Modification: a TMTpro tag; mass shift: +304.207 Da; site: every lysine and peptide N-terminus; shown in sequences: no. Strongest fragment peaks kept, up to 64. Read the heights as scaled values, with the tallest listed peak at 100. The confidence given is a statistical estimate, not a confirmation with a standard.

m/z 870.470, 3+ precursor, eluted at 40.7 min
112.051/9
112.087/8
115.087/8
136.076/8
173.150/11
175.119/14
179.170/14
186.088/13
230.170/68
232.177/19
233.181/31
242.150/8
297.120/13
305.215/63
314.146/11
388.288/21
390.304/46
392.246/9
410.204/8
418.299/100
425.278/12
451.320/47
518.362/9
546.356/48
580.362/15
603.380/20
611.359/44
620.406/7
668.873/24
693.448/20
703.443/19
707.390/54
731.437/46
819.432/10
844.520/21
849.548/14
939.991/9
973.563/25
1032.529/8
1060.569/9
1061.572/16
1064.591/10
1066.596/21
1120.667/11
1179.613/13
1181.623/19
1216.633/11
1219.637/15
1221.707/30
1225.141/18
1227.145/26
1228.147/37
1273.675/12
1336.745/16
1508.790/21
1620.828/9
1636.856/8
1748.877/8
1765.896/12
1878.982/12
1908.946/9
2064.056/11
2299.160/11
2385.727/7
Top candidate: LQGQLEQGDDTAAERLEK, probability 99%
Modifications: only the fixed ones
Calculated monoisotopic mass: 2608.3954 Da
Matched intensity: 59%
Bonds covered: 14 of 17
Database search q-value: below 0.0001
Protein: ATP-binding cassette sub-family F member 1 (ABCF1, Q8NE71)
Protein's organism: Homo sapiens
Order taken from the database: G8-D9, A12-E14
Assignments: imm(R-NH3) (112.087) | internal QG (186.088) | internal QL (242.150) | tag ion (305.215) | internal QGQ (314.146) | a1 (390.304) | b1 (418.299) | y4^2 (425.278) | y1 (451.320) | a2 (518.362) | b2 (546.356) | y2 (580.362) | b3 (603.380) | y8^2 (611.359) | y9^2 (668.873) | y3 (693.448) | a4 (703.443) | b4 (731.437) | b5 (844.520) | y4 (849.548) | y14^2 (939.991) | b6 (973.563) | y16^2 (1032.529) | y7 (1120.667) | y8 (1221.707) | b9 (1273.675) | y9 (1336.745) | y11 (1508.790) | y12 (1636.856) | y13-NH3 (1748.877) | y13 (1765.896) | y14 (1878.982) | y16 (2064.056)

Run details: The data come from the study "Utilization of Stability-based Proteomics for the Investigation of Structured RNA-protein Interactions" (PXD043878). Species of origin: Homo sapiens. The sample: strain: LNCaP; material: nuclear lysate. Digestion of the proteins employed trypsin. Fragment spectra were generated by HCD and measured on Orbitrap Exploris 480.